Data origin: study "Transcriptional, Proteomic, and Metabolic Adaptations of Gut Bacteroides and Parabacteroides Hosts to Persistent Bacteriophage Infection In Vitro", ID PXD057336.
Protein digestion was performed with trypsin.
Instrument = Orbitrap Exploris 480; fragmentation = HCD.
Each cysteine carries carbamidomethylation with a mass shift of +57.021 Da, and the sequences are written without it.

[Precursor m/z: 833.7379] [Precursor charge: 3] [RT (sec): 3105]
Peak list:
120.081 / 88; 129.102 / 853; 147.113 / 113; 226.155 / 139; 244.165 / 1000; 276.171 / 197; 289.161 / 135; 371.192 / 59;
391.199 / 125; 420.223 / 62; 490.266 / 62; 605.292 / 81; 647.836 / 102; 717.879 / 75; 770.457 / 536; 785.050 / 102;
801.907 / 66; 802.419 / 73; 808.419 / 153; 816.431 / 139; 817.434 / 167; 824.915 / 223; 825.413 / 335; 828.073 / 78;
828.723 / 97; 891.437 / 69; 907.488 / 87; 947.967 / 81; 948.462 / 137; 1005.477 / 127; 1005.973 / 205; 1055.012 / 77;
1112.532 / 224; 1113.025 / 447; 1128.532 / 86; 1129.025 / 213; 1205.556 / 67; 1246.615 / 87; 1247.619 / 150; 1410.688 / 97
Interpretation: FKDVDNNGSIDSGDKVYSGSGIPK
Chance of being right: 90%
Mods: none
Chemical formula: C107H167N29O40
Calculated monoisotopic mass: 2498.1925 Da
Precursor error: -0.3 ppm
Share of listed intensity explained: 73%
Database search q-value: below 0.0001
Measured neutral mass: 2498.192 Da
Order not fixed by the main ion series: F1-K2, N6-D11, S12-K15, Y17-I22
Ions assigned: 120.081 immonium F | 129.102 y1-H2O+ | 147.113 y1+ | 226.155 y2-H2O+ | 244.165 y2+ | 276.171 b2+ | 391.199 b3+ | 490.266 b4+ | 605.292 b5+ | 647.836 y13++ | 808.419 y8+ | 824.915 y17-H2O++ | 825.413 y17-NH3++ | 828.073 prec-NH3+++ | 907.488 y9+ | 947.967 y19++ | 948.462 y19++ isotope | 1005.477 y20++ | 1005.973 y20++ isotope | 1055.012 y21++ | 1112.532 y22++ | 1113.025 y22++ isotope | 1128.532 b22++ | 1129.025 b22++ isotope | 1205.556 b11+